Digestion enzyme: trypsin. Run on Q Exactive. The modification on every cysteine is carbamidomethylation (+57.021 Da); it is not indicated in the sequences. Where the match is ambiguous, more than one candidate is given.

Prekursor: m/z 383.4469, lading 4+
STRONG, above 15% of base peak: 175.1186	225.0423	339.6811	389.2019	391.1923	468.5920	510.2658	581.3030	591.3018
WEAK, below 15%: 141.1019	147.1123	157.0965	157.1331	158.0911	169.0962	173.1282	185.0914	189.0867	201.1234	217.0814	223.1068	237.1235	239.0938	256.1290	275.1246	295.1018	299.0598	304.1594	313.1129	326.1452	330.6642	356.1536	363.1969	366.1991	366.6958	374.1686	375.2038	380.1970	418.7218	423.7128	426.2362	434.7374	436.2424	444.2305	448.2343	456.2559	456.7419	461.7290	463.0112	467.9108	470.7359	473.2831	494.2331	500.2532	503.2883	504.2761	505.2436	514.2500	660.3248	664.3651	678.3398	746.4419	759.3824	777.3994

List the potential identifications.
KHHTSSVYSISER
Confidence: high

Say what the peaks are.
y1-NH3 = 158.0911, int SI-CO = 173.1282, y1 = 175.1186, int TS = 189.0867, int SI = 201.1234, int SE = 217.0814, int HH = 275.1246, y2 = 304.1594, int HTS = 326.1452, b6-H2O^2 = 330.6642, y3-NH3 = 374.1686, b7-H2O^2 = 380.1970, b7^2 = 389.2019, y3 = 391.1923, b8-H2O^2 = 461.7290, b8^2 = 470.7359, b4 = 504.2761, b9-H2O^2 = 505.2436, b9^2 = 514.2500, b5 = 591.3018, b6-H2O = 660.3248, b6 = 678.3398, b7-H2O = 759.3824, b7 = 777.3994